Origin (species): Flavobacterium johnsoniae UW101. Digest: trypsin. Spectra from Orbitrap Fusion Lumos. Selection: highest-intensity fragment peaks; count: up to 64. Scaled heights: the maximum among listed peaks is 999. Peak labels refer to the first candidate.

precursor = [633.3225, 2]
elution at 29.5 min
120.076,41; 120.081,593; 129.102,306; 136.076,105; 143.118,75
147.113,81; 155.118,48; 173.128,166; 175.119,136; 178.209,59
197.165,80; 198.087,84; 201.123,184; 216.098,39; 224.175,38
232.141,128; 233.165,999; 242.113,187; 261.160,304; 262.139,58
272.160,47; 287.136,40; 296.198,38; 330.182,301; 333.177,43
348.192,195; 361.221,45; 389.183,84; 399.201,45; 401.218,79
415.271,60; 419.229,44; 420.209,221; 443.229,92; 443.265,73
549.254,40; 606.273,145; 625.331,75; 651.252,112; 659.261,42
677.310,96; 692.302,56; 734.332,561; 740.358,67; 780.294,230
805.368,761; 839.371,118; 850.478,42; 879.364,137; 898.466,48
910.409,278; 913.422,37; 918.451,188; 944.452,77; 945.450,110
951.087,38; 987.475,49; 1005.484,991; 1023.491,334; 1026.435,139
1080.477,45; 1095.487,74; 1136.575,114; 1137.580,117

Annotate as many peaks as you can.
147.113 y1, 262.139 y2, 333.177 y3, 420.209 y4, 549.254 y5, 606.273 y6, 677.310 y7, 734.332 y8, 805.368 y9, 918.451 y10, 1005.484 y11, 261.160 b2, 348.192 b3, 129.102 y1-H2O, 987.475 y11-H2O, 330.182 b3-H2O, 443.265 b4-H2O, 233.165 a2, 173.128 internal IS-CO, 201.123 internal IS, 272.160 internal SIA, 120.081 F immonium

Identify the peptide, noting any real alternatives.
FISIAGAGESADK
Probability correct: 99%
Likely co-fragmented peptide: KLIAFEMQER/2 at m/z 632.84, with 175.119 y1, 692.302 y5, 839.371 y6, 910.409 y7, 1023.491 y8, 1136.575 y9